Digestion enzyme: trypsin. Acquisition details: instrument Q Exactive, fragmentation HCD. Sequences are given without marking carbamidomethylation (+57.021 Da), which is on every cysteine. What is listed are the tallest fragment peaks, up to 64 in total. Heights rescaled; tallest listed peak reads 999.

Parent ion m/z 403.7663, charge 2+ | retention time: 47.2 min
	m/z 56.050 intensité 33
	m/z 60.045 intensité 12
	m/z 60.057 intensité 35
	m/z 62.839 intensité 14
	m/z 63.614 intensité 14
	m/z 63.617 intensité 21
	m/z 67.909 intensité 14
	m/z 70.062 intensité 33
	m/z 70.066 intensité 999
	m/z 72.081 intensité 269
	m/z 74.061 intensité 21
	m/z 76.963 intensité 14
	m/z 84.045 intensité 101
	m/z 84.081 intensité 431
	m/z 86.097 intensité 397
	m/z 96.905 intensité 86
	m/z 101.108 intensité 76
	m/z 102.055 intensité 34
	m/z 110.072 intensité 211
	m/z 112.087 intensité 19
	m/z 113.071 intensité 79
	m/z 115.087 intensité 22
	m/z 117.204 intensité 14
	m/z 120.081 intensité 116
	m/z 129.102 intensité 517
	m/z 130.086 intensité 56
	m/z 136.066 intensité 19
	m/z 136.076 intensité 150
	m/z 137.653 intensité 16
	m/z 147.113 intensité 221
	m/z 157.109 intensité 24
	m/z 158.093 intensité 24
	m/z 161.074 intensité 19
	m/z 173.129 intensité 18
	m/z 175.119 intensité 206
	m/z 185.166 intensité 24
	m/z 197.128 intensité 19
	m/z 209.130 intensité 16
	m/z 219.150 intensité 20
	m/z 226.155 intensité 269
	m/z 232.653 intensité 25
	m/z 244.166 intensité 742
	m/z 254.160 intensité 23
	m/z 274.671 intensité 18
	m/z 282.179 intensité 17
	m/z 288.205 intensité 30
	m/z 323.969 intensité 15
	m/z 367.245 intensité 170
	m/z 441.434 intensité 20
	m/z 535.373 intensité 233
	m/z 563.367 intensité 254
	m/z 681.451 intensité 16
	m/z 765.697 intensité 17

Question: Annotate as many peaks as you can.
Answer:
mz,ion
70.07,imm P
72.08,imm V
84.08,imm K-NH3
86.10,imm L/I
101.11,imm K
112.09,imm R-NH3
129.10,y1-H2O
130.09,y1-NH3
147.11,y1
197.13,int. PV
226.16,y2-H2O
232.65,b4++
244.17,y2
254.16,b2
367.25,b3
535.37,a5
563.37,b5

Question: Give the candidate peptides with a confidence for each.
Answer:
#1 RPIPVPK, 0.95

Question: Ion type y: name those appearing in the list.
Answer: y1 and y2.

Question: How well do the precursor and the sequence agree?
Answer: Calculated m/z 403.7660 implies an error of +0.8 ppm.

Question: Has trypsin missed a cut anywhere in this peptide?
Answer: Count: 0.

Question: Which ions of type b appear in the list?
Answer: b2, b3, b4 and b5.